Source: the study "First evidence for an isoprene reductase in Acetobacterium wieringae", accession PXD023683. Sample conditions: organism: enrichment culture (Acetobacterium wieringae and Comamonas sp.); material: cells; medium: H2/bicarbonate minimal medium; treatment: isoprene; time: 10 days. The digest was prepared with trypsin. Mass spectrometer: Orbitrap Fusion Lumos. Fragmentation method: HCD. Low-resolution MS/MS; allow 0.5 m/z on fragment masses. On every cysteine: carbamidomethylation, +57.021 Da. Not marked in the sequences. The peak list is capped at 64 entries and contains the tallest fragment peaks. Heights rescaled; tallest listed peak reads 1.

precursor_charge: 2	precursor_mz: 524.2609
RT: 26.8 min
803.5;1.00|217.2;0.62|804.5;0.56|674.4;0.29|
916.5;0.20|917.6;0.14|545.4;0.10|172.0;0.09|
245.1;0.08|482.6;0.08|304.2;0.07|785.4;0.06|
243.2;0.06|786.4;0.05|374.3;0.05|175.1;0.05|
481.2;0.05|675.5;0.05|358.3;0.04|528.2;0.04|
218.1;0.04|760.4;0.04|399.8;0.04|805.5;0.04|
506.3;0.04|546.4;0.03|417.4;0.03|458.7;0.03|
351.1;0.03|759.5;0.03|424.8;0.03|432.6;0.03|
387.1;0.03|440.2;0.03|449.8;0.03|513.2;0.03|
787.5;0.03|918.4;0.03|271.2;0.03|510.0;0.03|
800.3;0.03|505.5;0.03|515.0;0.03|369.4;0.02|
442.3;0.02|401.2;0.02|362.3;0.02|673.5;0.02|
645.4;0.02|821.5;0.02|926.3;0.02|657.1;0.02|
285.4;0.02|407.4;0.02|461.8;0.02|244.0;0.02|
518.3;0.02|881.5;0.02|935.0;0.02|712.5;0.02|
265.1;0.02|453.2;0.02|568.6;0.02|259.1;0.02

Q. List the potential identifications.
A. MIEEQIER
Match probability: 99%
Competing matches: none close

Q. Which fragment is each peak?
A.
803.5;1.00 y(6)|217.2;0.62 a(2)|804.5;0.56 y(6) 13C|674.4;0.29 y(5)|
916.5;0.20 y(7)|917.6;0.14 y(7) 13C|545.4;0.10 y(4)|172.0;0.09 unknown|
245.1;0.08 b(2)|482.6;0.08 unknown|304.2;0.07 y(2)|785.4;0.06 y(6)-H2O|
243.2;0.06 unknown|786.4;0.05 unknown|374.3;0.05 b(3)|175.1;0.05 y(1)|
481.2;0.05 unknown|675.5;0.05 y(5) 13C|358.3;0.04 unknown|528.2;0.04 unknown|
218.1;0.04 unknown|760.4;0.04 unknown|399.8;0.04 unknown|805.5;0.04 unknown|
506.3;0.04 unknown|546.4;0.03 y(4) 13C|417.4;0.03 y(3)|458.7;0.03 unknown|
351.1;0.03 unknown|759.5;0.03 unknown|424.8;0.03 unknown|432.6;0.03 unknown|
387.1;0.03 unknown|440.2;0.03 unknown|449.8;0.03 unknown|513.2;0.03 unknown|
787.5;0.03 unknown|918.4;0.03 unknown|271.2;0.03 unknown|510.0;0.03 unknown|
800.3;0.03 unknown|505.5;0.03 unknown|515.0;0.03 unknown|369.4;0.02 unknown|
442.3;0.02 unknown|401.2;0.02 unknown|362.3;0.02 unknown|673.5;0.02 unknown|
645.4;0.02 unknown|821.5;0.02 unknown|926.3;0.02 unknown|657.1;0.02 unknown|
285.4;0.02 unknown|407.4;0.02 unknown|461.8;0.02 unknown|244.0;0.02 unknown|
518.3;0.02 unknown|881.5;0.02 unknown|935.0;0.02 unknown|712.5;0.02 unknown|
265.1;0.02 unknown|453.2;0.02 unknown|568.6;0.02 unknown|259.1;0.02 unknown

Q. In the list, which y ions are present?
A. y1, y2, y3, y4, y5, y6 and y7.

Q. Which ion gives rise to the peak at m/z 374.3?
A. m/z: 374.3 | Ion: b(3) | Description: the first 3 residues (MIE), charge 1+

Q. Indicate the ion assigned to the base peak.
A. Identity of m/z 803.5: y(6) - the last 6 residues (EEQIER), charge 1+.

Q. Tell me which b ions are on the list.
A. b2 and b3.